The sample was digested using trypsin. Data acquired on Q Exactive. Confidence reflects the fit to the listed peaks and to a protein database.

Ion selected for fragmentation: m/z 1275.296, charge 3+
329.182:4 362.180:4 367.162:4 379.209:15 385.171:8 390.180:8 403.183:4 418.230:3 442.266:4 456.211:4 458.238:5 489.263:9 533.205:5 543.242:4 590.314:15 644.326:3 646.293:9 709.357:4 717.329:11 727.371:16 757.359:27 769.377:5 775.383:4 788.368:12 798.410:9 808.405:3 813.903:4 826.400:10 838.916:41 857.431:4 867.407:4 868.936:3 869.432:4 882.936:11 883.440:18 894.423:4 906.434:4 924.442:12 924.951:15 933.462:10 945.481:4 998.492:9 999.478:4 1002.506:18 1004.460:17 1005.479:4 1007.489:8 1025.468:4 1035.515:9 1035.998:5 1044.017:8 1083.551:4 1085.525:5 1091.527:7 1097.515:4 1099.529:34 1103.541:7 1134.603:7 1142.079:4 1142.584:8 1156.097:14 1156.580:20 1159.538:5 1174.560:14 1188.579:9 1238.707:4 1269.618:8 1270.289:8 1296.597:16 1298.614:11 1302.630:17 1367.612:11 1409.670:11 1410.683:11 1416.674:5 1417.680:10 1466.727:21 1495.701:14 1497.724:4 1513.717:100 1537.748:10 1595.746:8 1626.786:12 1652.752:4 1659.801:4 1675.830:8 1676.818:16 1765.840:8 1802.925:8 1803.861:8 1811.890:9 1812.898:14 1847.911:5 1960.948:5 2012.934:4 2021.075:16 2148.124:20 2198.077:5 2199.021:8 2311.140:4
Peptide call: no peptide assigned
Measured neutral mass: 3822.866 Da